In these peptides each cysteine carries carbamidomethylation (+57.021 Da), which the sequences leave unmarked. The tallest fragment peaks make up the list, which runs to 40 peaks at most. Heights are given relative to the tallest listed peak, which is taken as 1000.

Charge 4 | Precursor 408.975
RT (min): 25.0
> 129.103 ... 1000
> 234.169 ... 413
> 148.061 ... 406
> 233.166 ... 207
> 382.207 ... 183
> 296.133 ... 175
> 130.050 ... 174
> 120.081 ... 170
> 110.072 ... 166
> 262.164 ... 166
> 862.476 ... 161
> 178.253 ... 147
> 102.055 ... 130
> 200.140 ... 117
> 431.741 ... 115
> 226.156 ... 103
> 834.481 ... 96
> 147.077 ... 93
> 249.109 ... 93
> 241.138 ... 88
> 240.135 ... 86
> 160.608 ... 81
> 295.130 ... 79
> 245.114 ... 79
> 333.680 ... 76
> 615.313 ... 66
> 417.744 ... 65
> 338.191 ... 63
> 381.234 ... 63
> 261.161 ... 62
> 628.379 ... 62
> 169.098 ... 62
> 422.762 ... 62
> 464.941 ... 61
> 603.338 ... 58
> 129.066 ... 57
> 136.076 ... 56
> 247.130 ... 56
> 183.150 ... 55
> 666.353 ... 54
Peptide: SSGNISKDLKDKIVE 90%
Mods: none
Molecular formula: C69H121N19O26
Calculated mass: 1631.8730 Da
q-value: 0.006
From protein: E3 ubiquitin-protein ligase RBBP6 (RBBP6, Q7Z6E9)
Position in protein: 1657-1671
Observed mass: 1631.871 Da
Fragment annotation: 102.055 = imm E, 130.050 = y1-H2O, 147.077 = a2, 148.061 = y1, 247.130 = y2, 422.762 = y7++, 603.338 = y5

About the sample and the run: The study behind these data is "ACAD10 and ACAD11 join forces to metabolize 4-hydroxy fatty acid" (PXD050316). The origin of the sample is Homo sapiens. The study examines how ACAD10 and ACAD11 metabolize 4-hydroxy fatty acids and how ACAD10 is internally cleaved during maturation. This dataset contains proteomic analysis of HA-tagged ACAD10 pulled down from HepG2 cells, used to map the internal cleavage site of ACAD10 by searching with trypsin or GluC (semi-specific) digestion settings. Recorded for this sample: material: cell lysate affinity pull-down; extract: anti-HA pull-down. Protease: Glu-C. Mass spectrometer Orbitrap Fusion Lumos, fragmentation HCD.